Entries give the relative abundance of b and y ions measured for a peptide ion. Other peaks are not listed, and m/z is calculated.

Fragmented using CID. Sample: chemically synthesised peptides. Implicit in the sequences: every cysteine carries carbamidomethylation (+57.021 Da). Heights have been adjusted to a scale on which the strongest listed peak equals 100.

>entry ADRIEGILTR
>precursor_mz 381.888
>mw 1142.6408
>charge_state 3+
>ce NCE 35
# mz,Abund,ion
138.587,1,y2^2
172.090,1,b3^2
175.119,4,y1
187.071,3,b2
195.129,20,y3^2
228.632,1,b4^2
251.671,6,y4^2
276.167,38,y2
280.182,7,y5^2
293.153,18,b5^2
321.664,5,b6^2
343.172,4,b3
344.703,2,y6^2
389.251,100,y3
401.245,1,y7^2
434.748,19,b8^2
456.257,5,b4
485.272,2,b9^2
502.335,4,y4
536.809,6,y9^2
559.356,19,y5
585.299,20,b5
642.321,18,b6
688.399,1,y6
755.405,16,b7
801.483,1,y7
868.489,1,b8
//

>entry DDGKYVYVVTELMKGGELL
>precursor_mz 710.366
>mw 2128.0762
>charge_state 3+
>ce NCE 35
# mz,Abund,ion
231.061,1,b2
245.186,4,y2
288.083,1,b3
290.124,1,b5^2
374.207,1,y7^2
374.229,1,y3
416.178,1,b4
421.190,1,b7^2
431.250,1,y4
470.724,2,b8^2
488.271,6,y5
495.270,1,y9^2
520.258,2,b9^2
545.794,2,y10^2
570.782,3,b10^2
579.241,1,b5
595.328,1,y11^2
616.366,11,y6
635.304,7,b11^2
644.863,1,y12^2
678.309,3,b6
691.846,18,b12^2
726.394,1,y13^2
747.407,13,y7
757.366,9,b13^2
775.929,1,y14^2
821.413,17,b14^2
841.373,2,b7
849.924,2,b15^2
857.460,1,y15^2
860.491,6,y8
878.435,12,b16^2
921.508,1,y16^2
940.441,4,b8
942.956,100,b17^2
950.018,1,y17^2
989.534,2,y9
999.498,48,b18^2
1007.532,1,y18^2
1039.510,4,b9
1090.581,1,y10
1140.557,1,b10
1189.650,1,y11
1269.600,1,b11
1288.718,1,y12
1382.684,1,b12
1513.724,1,b13
1641.819,1,b14
//

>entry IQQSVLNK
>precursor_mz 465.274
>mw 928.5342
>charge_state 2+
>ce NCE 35
# mz,Abund,ion
147.113,1,y1
237.158,1,y4^2
242.150,36,b2
261.156,6,y2
370.208,9,b3
374.240,10,y3
408.732,13,y7^2
457.241,12,b4
473.308,3,y4
556.309,5,b5
560.340,20,y5
669.393,3,b6
688.399,100,y6
783.436,2,b7
816.457,4,y7
//